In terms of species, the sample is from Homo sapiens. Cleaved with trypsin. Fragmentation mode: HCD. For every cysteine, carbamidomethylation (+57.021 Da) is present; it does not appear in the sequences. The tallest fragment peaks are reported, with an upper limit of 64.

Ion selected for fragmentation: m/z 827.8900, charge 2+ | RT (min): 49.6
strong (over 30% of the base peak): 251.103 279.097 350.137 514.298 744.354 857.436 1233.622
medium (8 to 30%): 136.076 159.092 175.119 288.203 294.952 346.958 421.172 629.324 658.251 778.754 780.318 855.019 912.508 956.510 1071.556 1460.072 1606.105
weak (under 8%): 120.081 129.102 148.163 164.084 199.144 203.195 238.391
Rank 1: DYAAYNVLDDPELR at M+1 (confidence 90%)
Molecular formula: C73H108N18O26; Monoisotopic mass: 1652.7682 Da; Intensity explained: 75%; From protein: Glutaredoxin-related protein 5, mitochondrial (GLRX5, Q86SX6); Precursor neutral mass: 1653.765 Da (M+1 peak); Order not shown by the fragments: D1-Y2, Y5-N6, P11-E12
Peak labels: 136.08: imm Y, 175.12: y1, 251.10: a2, 279.10: b2, 288.20: y2, 350.14: b3, 421.17: b4, 514.30: y4, 629.32: y5, 744.35: y6, 780.32: b7-NH3, 857.44: y7, 956.51: y8, 1233.62: y10